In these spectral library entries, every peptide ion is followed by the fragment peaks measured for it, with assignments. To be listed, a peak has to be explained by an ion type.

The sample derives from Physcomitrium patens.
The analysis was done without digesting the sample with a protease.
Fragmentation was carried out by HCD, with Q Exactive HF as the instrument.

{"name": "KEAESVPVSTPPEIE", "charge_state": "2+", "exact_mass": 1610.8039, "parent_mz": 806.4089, "m_z": [148.0603, 227.1022, 261.1444, 324.1554, 340.1868, 437.2394, 487.2402, 566.2804, 584.2930, 616.3322, 626.3154, 644.3256, 685.3412, 741.3766, 840.4460, 909.4667, 927.4821, 968.4928, 1000.5279, 1010.5140, 1028.5260, 1107.5630, 1125.5779, 1351.6721], "int": [52, 40, 87, 178, 39, 75, 63, 27, 999, 52, 106, 377, 60, 32, 86, 33, 52, 236, 32, 201, 424, 27, 27, 116], "ion": ["y1", "internal PE", "y2", "internal PPE", "internal PEI", "internal PPEI", "y4", "y5-H2O", "y5", "a6", "b6-H2O", "b6", "y6", "b7", "b8", "b9-H2O", "b9", "y9", "a10", "b10-H2O", "b10", "b11-H2O", "b11", "b13"]}
Estimated probability: 99%

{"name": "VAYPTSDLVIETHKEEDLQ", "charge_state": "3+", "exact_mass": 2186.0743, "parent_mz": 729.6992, "m_z": [171.1126, 199.1075, 233.1283, 260.1605, 261.1233, 334.1762, 401.1669, 500.2410, 514.2513, 613.3191, 618.6432, 672.9985, 761.3688, 776.3821, 819.4068, 828.4092, 828.9106, 869.9281, 878.9341, 898.4265, 918.4548, 918.9545, 927.4604, 982.4484, 999.4747, 1008.9930, 1044.5077, 1045.0123, 1128.5166, 1241.6010, 1340.6708, 1453.7476], "int": [289, 46, 49, 85, 35, 113, 99, 31, 156, 156, 302, 83, 79, 36, 25, 92, 119, 48, 190, 86, 119, 155, 999, 102, 126, 209, 51, 80, 159, 254, 91, 39], "ion": ["b2", "internal PT", "internal YP-CO", "y2", "internal YP", "b3", "internal PTSD", "y8 2+", "internal PTSDL", "internal PTSDLV", "y16 3+", "y17 3+", "y6", "y13-NH3 2+", "y14-H2O 2+", "y14 2+", "y14 2+ M+1", "y15-H2O 2+", "y15 2+", "y7", "y16-H2O 2+", "y16-NH3 2+", "y16 2+", "y8-NH3", "y8", "y17 2+", "y18 2+", "y18 2+ M+1", "y9", "y10", "y11", "y12"]}
Estimated probability: 99%